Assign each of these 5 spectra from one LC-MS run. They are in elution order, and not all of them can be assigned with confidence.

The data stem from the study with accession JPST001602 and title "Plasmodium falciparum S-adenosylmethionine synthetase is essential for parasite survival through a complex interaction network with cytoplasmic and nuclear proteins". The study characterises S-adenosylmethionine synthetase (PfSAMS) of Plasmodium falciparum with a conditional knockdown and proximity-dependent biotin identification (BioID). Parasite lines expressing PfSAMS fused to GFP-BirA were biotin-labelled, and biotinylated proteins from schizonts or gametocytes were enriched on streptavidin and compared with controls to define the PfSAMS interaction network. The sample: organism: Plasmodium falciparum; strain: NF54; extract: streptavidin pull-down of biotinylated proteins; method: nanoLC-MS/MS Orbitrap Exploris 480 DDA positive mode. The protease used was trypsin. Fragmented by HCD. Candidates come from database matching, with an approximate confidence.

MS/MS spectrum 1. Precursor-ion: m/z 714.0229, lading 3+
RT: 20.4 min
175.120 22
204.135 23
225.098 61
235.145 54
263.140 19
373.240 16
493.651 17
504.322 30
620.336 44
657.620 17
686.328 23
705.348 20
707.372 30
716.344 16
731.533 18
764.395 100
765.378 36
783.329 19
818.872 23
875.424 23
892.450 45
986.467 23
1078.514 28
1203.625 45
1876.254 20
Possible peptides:
1. YVKLPSN(+0.98)GTTGEQGSSTGTVR (prob. 90%)
Annotated peaks:
175.120 22 (y1+)
204.135 23 (?)
225.098 61 (?)
235.145 54 (a2+)
263.140 19 (b2+)
373.240 16 (?)
493.651 17 (?)
504.322 30 (b4+)
620.336 44 (y6+)
657.620 17 (?)
686.328 23 (?)
705.348 20 (?)
707.372 30 (y7+)
716.344 16 (?)
731.533 18 (?)
764.395 100 (y8+)
765.378 36 (?)
783.329 19 (?)
818.872 23 (y17++)
875.424 23 (y18++)
892.450 45 (y9+)
986.467 23 (?)
1078.514 28 (y11+)
1203.625 45 (?)
1876.254 20 (?)

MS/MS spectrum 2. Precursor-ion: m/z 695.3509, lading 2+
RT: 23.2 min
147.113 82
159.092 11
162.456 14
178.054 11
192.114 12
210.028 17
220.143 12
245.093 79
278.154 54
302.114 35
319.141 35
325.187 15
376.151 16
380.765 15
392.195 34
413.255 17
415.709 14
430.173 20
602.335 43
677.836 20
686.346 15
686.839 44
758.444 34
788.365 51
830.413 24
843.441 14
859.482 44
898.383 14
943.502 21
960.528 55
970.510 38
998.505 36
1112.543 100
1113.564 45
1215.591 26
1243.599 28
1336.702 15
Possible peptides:
1. FN(-17.03)GQTTRPINMK (prob. 70%)
2. FNGQ(-17.03)TTRPINMK (prob. 5%)
These differ only in where the modification sits.
Annotated peaks under the best match:
147.113 82 (y1+)
159.092 11 (?)
162.456 14 (?)
178.054 11 (?)
192.114 12 (?)
210.028 17 (?)
220.143 12 (?)
245.093 79 (b2+)
278.154 54 (y2+)
302.114 35 (b3+)
319.141 35 (?)
325.187 15 (int PIN)
376.151 16 (?)
380.765 15 (?)
392.195 34 (y3+)
413.255 17 (?)
415.709 14 (?)
430.173 20 (b4+)
602.335 43 (y5+)
677.836 20 (?)
686.346 15 (parent-H2O++)
686.839 44 (parent-NH3++)
758.444 34 (y6+)
788.365 51 (b7+)
830.413 24 (?)
843.441 14 (?)
859.482 44 (y7+)
898.383 14 (?)
943.502 21 (y8-NH3+)
960.528 55 (y8+)
970.510 38 (a9+)
998.505 36 (b9+)
1112.543 100 (b10+)
1113.564 45 (?)
1215.591 26 (a11+)
1243.599 28 (b11+)
1336.702 15 (?)

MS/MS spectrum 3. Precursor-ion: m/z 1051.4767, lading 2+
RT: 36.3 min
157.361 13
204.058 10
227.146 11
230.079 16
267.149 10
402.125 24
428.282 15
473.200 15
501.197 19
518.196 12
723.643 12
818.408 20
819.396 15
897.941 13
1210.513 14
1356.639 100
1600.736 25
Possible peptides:
1. NDDGVMLPMYFSNNENIK as its M+1 isotope (prob. 90%)
Annotated peaks:
157.361 13 (?)
204.058 10 (?)
227.146 11 (?)
230.079 16 (b2+)
267.149 10 (?)
402.125 24 (b4+)
428.282 15 (?)
473.200 15 (a5+)
501.197 19 (b5+)
518.196 12 (?)
723.643 12 (?)
818.408 20 (y7+)
819.396 15 (?)
897.941 13 (?)
1210.513 14 (?)
1356.639 100 (y11+)
1600.736 25 (y13+)

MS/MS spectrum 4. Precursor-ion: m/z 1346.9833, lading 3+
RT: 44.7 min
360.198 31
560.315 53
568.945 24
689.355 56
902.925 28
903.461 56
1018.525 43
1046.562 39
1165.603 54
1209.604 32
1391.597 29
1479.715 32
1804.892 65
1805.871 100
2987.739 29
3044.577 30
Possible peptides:
1. VLGVGVTYQEYPETM(+15.99)LYNC(+57.02)PNNSNLFDTIESLQGR as its M+1 isotope (prob. 65%)
2. VLGVGVTYQEYPETM(+15.99)LYNC(+57.02)PN(+0.98)NSNLFDTIESLQGR (prob. 10%)
3. VLGVGVTYQEYPETM(+15.99)LYNC(+57.02)PNN(+0.98)SNLFDTIESLQGR (prob. 5%)
4. VLGVGVTYQEYPETM(+15.99)LYNC(+57.02)PNNSN(+0.98)LFDTIESLQGR (prob. 5%)
The extra dalton could be deamidation or an isotope peak.
Annotated peaks under the best match:
360.198 31 (y3+)
560.315 53 (y5+)
568.945 24 (?)
689.355 56 (y6+)
902.925 28 (?)
903.461 56 (?)
1018.525 43 (y9+)
1046.562 39 (b10+)
1165.603 54 (y10+)
1209.604 32 (b11+)
1391.597 29 (?)
1479.715 32 (y13+)
1804.892 65 (y16+)
1805.871 100 (?)
2987.739 29 (?)
3044.577 30 (?)

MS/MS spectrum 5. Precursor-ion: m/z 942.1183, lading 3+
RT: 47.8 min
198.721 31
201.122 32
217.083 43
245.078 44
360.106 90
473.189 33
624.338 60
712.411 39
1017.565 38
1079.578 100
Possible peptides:
1. DEDLDSNEQKLEESIDNILSNIYK (prob. 60%)
Annotated peaks:
198.721 31 (?)
201.122 32 (int SI)
217.083 43 (a2+)
245.078 44 (b2+)
360.106 90 (b3+)
473.189 33 (b4+)
624.338 60 (y5+)
712.411 39 (?)
1017.565 38 (?)
1079.578 100 (y9+)